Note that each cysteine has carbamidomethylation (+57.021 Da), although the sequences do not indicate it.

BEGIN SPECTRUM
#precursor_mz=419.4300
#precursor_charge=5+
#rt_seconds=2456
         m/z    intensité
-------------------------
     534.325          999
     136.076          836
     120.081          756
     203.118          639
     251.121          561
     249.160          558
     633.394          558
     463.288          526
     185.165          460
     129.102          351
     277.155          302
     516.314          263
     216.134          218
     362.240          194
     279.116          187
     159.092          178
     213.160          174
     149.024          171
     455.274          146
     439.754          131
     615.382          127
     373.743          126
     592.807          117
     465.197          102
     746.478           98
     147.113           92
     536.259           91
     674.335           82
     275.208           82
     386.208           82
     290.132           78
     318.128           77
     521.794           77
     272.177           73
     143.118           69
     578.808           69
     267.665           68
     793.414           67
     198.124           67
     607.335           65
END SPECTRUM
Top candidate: FMWIKHNNLYLVATSKK
Confidence: 90%
Chemical formula: C99H153N25O23S
Calculated mass: 2092.1292 Da
Precursor mass error: -7.4 ppm
Explained intensity: 85%
Bond coverage: 11 of 16
From protein: AP-1 complex subunit mu-1 (AP1M1, Q9BXS5)
Residues: 57-73
Species: Homo sapiens
Precursor neutral mass: 2092.114 Da
Annotation:
534.33  y5
136.08  immonium Y
120.08  immonium F
251.12  a2
249.16  internal LY-CO
633.39  y6
463.29  y4
185.17  internal LV-CO
129.10  y1-H2O
277.16  internal LY
516.31  y5-H2O
216.13  internal SK
362.24  y3
279.12  b2
159.09  immonium W
213.16  internal LV
455.27  y8++
615.38  y6-H2O
373.74  y7++
592.81  b9++
465.20  b3
746.48  y7
147.11  y1
536.26  b8++
674.34  b10++
275.21  y2
290.13  internal MW-CO
318.13  internal MW
267.67  y5++
198.12  internal SK-H2O

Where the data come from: Taxonomy: Homo sapiens. Enzyme used for proteolysis: trypsin. For these spectra the fragmentation method was HCD.